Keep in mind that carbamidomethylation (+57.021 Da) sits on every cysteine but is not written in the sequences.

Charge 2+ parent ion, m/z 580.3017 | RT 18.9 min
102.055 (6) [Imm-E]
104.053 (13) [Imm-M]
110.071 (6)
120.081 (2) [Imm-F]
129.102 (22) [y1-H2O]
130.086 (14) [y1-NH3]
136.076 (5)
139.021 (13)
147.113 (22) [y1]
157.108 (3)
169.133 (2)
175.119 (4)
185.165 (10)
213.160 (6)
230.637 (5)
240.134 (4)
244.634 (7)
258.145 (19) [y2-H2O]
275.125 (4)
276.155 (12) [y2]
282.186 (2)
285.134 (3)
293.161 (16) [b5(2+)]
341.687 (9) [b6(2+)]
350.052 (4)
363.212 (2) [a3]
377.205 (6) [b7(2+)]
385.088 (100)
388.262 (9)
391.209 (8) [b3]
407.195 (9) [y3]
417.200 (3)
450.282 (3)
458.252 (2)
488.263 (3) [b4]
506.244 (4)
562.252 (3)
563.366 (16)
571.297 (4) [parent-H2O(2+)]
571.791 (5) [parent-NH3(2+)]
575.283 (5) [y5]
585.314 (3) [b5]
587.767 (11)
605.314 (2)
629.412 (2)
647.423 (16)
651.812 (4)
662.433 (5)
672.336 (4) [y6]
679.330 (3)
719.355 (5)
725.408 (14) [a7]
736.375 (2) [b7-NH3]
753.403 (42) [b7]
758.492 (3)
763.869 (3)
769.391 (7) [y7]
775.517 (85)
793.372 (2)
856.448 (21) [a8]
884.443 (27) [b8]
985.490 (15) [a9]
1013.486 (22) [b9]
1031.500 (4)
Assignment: RFSPPPAMEK (prob. 0.99)
PTMs: none; Chemical formula: C52H82N14O14S; Calculated monoisotopic mass: 1158.5856 Da; Mass error: +2.8 ppm; Intensity explained: 48%; Bonds covered: 7 of 9; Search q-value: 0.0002; From protein: Pseudouridine-5'-phosphatase (PUDP, Q08623); Taxon: Homo sapiens; Observed mass: 1158.589 Da; Residues the ladder does not order: R1-S3

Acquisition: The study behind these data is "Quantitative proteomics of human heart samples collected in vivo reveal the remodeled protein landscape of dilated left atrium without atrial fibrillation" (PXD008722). The sample was sourced from Homo sapiens. Sample details: material: right atrium biopsy; clinical group: mitral valve regurgitation; fraction: 7. Digest: trypsin. The peptide ions were fragmented by HCD; the mass spectrometer was Q Exactive.